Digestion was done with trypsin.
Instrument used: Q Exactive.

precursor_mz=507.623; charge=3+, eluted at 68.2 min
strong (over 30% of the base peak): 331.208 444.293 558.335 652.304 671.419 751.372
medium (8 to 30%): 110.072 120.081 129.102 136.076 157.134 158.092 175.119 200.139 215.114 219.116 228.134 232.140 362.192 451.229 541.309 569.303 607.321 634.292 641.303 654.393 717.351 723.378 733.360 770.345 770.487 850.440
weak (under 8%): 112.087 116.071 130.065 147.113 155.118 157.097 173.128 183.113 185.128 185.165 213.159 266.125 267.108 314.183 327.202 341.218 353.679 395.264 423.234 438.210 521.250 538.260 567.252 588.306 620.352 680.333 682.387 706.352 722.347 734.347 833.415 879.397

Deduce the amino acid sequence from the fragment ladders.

The precursor m/z of 507.623 at charge 3+ translates to a neutral mass of 1519.847 Da.

y series, read from the C-terminus, starting from water plus a proton (19.018):
y1 175.119: +156.101 = R
y2 232.140: +57.021 = G
y3 331.208: +99.068 = V
y4 444.293: +113.085 = L/I
y5 558.335: +114.042 = N
y6 671.419: +113.084 = L/I
y7 770.487: +99.068 = V
Going from the last y ion to the whole peptide (MH+): 750.37 = an open gap

b-ion ladder, read starting at the N-terminus, from a single proton (1.007):
b2 185.128: +184.121 = possibly A + L/I (order not shown)
b4 451.229: +266.101 = possibly E + H (order not shown)
b5 538.260: +87.031 = S
b6 652.304: +114.044 = N
b7 751.372: +99.068 = V
b8 850.440: +99.068 = V

That gives <gap 184.121><gap 266.101>SNVVLNLVGR; these steps do not settle the rest. L stands for leucine or isoleucine, which have the same mass.

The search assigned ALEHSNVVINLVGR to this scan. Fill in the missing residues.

- AL: calculated 184.121, observed 184.121
- EH: calculated 266.102, observed 266.101
Calculated mass 1519.847 Da; observed 1519.847 Da.

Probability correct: 99%
Peak labels: 175.119 [y1]; 232.140 [y2]; 331.208 [y3]; 444.293 [y4]; 558.335 [y5]; 671.419 [y6]; 770.487 [y7]; 185.128 [b2]; 451.229 [b4]; 538.260 [b5]; 652.304 [b6]; 751.372 [b7]; 850.440 [b8]; 158.092 [y1-NH3]; 215.114 [y2-NH3]; 314.183 [y3-NH3]; 541.309 [y5-NH3]; 654.393 [y6-NH3]; 634.292 [b6-H2O]; 733.360 [b7-H2O]; 734.347 [b7-NH3]; 833.415 [b8-NH3]; 157.134 [a2]; 423.234 [a4]; 723.378 [a7]; 129.102 [int(VG-CO)]; 157.097 [int(VG)]; 185.165 [int(VI-CO)]; 200.139 [int(IN-CO)]; 213.159 [int(VI)]; 228.134 [int(IN)]; 267.108 [int(EH)]; 327.202 [int(VIN)]; 341.218 [int(INL)]; 438.210 [int(HSNV)]; 110.072 [imm. H]; 112.087 [imm. R-NH3]